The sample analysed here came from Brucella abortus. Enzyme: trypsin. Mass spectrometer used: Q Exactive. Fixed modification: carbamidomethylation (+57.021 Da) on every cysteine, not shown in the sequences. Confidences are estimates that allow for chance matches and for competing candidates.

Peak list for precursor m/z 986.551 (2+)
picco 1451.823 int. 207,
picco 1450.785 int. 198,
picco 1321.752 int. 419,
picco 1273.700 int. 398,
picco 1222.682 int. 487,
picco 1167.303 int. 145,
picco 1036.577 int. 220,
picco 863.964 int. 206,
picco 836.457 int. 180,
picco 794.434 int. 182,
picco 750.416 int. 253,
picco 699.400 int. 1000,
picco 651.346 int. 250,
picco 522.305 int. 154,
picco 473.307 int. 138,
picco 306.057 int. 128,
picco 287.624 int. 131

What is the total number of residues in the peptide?
18 residues long.

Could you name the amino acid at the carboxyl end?
K, lysine.

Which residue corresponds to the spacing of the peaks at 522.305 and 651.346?
A difference of 129.041 is observed; it matches glutamate (E), residue mass 129.043.

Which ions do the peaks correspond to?
y4: 473.307
y6: 699.400
y7: 836.457
y9: 1036.577
y11: 1222.682
y12: 1321.752
y13: 1450.785
y14 2+: 794.434
b5: 522.305
b6: 651.346
b7: 750.416
b12: 1273.700
b16 2+: 863.964

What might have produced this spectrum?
{"TIGLHEVSVSLHPEVQVK": "99%"}

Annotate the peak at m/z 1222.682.
That's y11 at m/z 1222.682, in other words the last 11 residues (SVSLHPEVQVK), charge 1+.

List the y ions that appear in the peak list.
y4, y6, y7, y9, y11, y12, y13 and y14.

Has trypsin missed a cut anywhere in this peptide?
The peptide contains none.

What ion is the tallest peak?
The peak at m/z 699.400 is y6: the last 6 residues (PEVQVK), charge 1+.